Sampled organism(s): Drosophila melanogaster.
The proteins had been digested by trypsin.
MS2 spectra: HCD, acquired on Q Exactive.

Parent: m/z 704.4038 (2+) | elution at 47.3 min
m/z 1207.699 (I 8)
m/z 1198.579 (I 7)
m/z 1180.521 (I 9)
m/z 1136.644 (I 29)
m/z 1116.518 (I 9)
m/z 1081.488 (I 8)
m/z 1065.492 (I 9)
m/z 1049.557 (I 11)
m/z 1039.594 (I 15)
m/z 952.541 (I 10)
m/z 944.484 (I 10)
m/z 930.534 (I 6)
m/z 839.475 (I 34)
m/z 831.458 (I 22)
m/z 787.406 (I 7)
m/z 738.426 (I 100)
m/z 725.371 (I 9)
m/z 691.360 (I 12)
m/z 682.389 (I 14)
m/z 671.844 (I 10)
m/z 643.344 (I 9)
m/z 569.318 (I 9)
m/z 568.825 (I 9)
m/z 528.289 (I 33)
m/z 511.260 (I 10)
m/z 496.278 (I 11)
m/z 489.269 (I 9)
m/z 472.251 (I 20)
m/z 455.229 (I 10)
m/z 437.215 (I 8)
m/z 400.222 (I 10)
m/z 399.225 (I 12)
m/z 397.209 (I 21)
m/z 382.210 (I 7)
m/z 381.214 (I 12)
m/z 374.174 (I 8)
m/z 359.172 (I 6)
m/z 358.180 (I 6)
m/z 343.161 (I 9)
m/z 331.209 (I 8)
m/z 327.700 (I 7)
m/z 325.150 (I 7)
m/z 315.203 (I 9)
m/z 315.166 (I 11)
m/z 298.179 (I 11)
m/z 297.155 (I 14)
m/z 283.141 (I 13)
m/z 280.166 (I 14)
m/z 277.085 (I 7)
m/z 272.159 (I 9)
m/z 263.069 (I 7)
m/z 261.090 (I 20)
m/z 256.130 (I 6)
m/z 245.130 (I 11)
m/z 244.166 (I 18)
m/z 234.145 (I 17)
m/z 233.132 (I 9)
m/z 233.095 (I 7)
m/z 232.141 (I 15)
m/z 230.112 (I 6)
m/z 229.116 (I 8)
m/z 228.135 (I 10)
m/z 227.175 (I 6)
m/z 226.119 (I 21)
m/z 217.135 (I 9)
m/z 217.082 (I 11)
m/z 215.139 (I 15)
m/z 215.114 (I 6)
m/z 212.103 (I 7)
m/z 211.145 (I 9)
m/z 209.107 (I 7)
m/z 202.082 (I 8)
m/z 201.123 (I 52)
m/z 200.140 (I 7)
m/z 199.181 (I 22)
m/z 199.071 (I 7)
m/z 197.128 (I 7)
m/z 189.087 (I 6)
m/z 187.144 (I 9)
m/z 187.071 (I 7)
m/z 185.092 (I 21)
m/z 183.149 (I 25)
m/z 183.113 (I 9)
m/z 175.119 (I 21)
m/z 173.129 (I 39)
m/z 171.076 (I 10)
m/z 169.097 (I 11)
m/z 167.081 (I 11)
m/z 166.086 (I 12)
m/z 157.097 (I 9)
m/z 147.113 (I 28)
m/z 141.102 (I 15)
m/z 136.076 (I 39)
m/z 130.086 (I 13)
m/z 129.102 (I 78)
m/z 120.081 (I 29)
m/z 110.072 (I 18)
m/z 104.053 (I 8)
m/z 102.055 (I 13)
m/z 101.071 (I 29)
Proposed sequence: TVAPSLTPIPQQR (almost certain)
Monoisotopic mass: 1406.7882 Da | Matched intensity: 30% | Bond coverage: 7 of 12
Ions assigned:
m/z 101.071: immonium Q
m/z 173.129: a2
m/z 175.119: y1
m/z 183.113: b2-H2O
m/z 201.123: b2
m/z 244.166: a3
m/z 256.130: int. APS
m/z 272.159: b3
m/z 399.225: int. PSLT
m/z 496.278: int. PSLTP
m/z 511.260: y4-NH3
m/z 528.289: y4
m/z 568.825: y10++
m/z 738.426: y6
m/z 839.475: y7
m/z 1039.594: y9
m/z 1136.644: y10